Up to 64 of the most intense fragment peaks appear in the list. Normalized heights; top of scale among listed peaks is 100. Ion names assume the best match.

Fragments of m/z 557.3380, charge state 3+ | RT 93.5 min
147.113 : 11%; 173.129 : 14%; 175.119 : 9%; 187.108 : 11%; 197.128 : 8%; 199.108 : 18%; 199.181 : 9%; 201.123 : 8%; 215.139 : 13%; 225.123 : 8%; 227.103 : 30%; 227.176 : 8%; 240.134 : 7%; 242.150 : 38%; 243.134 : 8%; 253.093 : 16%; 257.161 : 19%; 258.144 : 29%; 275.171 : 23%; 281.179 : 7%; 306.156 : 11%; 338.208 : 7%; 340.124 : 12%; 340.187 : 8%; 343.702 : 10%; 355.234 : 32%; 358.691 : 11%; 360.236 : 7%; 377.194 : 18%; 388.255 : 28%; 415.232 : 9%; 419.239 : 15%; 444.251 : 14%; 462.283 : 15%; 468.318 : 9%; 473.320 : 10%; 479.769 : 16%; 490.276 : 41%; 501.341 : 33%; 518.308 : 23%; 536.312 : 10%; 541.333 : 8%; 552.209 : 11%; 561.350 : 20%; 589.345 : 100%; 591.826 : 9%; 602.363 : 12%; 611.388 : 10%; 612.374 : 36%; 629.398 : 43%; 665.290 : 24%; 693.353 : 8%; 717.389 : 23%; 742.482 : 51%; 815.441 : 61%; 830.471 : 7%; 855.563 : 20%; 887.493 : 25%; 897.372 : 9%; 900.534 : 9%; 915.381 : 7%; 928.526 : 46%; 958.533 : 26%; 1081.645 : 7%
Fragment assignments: 147.113: y1, 197.128: VP internal, 199.108: PE-CO internal, 199.181: II-CO internal, 215.139: EI-CO internal, 225.123: EI-H2O internal, 227.103: PE internal, 227.176: II internal, 240.134: b3, 242.150: IQ internal, 243.134: EI internal, 257.161: y2-H2O, 258.144: y2-NH3, 275.171: y2, 306.156: PAH internal, 340.187: PEI internal, 343.702: b7^2, 355.234: IIQ internal, 377.194: b4, 388.255: y3, 419.239: PAHL internal, 462.283: a5, 468.318: IIQL internal, 490.276: b5, 501.341: y4, 518.308: PAHLV internal, 541.333: y9^2, 561.350: a6, 589.345: b6, 612.374: y5-NH3, 629.398: y5, 742.482: y6, 815.441: b8, 855.563: y7, 900.534: a9, 928.526: b9
Likeliest peptide: APAHLVPEIIQLLQK [0.99]
Calculated mass: 1668.9927 Da | Precursor mass error: -0.3 ppm | Backbone bonds with an ion: 12 of 14 | Protein match: Pumilio homolog 3 (Pum3, Q562C7) | Residues: 449-463 | Organism: Rattus norvegicus | Precursor neutral mass: 1668.992 Da | Order not shown by the fragments: A1-A3

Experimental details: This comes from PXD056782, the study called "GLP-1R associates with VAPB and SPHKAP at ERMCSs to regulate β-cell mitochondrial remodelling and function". This one is from Rattus norvegicus. Experimental condition: material: beta cell line (insulinoma cells); extract: anti-FLAG co-immunoprecipitate, on-bead tryptic digest. Protein digestion was performed with trypsin. Mass spectrometer Q Exactive, fragmentation HCD.